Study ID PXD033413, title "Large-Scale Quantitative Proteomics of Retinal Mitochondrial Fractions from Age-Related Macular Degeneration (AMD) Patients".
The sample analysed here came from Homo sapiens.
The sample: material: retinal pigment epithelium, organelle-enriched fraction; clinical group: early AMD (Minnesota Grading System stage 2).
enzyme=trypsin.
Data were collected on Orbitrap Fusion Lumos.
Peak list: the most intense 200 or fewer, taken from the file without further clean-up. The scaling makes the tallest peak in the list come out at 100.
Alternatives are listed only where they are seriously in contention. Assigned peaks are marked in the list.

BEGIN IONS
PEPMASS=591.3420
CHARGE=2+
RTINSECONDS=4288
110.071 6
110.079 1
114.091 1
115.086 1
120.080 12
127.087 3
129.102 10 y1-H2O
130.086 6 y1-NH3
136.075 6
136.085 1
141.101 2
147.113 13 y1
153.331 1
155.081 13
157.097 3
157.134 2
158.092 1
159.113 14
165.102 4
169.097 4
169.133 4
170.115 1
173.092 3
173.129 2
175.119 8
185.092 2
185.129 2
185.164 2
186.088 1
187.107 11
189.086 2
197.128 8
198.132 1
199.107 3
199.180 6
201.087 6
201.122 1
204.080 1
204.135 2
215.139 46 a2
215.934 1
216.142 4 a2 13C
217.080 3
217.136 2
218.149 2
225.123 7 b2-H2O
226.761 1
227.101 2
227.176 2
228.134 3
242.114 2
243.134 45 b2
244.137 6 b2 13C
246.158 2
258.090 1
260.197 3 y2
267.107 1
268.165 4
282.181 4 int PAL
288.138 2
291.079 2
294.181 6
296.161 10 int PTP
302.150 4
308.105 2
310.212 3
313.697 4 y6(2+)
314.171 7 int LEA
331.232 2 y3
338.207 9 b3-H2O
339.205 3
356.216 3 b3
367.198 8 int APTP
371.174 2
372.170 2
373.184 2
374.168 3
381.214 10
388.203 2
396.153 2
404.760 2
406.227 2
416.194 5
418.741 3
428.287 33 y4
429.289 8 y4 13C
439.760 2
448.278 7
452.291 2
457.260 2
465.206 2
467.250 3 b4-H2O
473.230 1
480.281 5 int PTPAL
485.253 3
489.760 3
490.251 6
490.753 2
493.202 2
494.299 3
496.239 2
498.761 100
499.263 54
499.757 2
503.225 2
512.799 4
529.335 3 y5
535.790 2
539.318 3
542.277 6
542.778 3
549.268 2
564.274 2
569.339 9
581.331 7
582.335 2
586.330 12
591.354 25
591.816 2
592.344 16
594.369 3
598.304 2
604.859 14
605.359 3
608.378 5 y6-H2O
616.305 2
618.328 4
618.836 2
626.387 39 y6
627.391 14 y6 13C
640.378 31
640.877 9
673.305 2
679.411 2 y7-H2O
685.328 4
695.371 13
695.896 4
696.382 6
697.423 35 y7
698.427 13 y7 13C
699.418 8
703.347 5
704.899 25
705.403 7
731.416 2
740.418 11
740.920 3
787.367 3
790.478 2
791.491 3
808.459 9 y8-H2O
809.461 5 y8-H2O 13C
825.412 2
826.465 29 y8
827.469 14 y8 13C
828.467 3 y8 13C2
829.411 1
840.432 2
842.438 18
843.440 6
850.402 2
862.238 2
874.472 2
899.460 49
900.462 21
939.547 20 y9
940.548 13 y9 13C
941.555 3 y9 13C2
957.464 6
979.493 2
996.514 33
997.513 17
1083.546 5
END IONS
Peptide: ELLEAPTPALK
How sure: 99%
Other contenders: n/a
Modified residues: none
Molecular formula: C54H92N12O17
Mass error: -0.8 ppm
Source protein: Glycogen [starch] synthase, muscle (GYS1, P13807)
Taxon: Homo sapiens
Measured neutral mass: 1180.669 Da
Residues whose order the peaks leave open: E1-L2